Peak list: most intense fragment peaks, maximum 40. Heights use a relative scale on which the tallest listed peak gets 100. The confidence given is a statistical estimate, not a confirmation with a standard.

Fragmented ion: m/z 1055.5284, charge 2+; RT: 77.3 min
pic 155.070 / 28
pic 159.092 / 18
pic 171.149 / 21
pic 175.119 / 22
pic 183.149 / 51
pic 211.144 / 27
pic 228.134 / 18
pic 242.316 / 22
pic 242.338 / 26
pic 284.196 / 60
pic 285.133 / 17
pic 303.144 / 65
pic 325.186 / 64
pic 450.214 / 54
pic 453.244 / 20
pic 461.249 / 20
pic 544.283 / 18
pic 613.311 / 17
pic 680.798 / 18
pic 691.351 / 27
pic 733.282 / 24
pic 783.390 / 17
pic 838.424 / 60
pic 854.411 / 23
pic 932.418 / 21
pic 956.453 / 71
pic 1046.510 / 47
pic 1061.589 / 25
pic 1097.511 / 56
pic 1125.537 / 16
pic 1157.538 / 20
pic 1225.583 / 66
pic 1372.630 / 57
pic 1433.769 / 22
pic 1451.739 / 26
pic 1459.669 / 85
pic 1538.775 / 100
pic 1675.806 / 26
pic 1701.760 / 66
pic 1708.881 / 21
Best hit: VVPLNQSFQENYAGIFHF [secure, 99%]
Calculated monoisotopic mass: 2109.0320 Da | Mass error: +4.9 ppm | Intensity explained: 58% | Protein: Calpain-2 catalytic subunit (CAPN2, P17655) | Residues: 124-141 | Protein's organism: Homo sapiens | Neutral mass: 2109.042 Da | Order not shown by the fragments: P3-L4, N5-Q6, E10-N11, A13-I15, H17-F18
Fragment ions:
y2: 303.144
y3: 450.214
y6: 691.351
y7: 854.411
y9: 1097.511
y10: 1225.583
y11: 1372.630
y12: 1459.669
y14: 1701.760
y16(2+): 956.453
y2-H2O: 285.133
b10-NH3: 1125.537
a2: 171.149
parent-H2O(2+): 1046.510
int PL-CO: 183.149
int PL: 211.144
int LN: 228.134
int PLN: 325.186
int PLNQ: 453.244

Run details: Sample species: Homo sapiens. Sample details: strain: HCA2-hTert; material: primary fibroblasts; genotype: ATG7 knockout; treatment: heavy SILAC labeling (13C6 Arg, 13C6 Lys); time: 2 days of labeling; medium: SILAC MEM with 15% dialyzed FBS; setting: confluent quiescent culture. How were the ions fragmented? By HCD.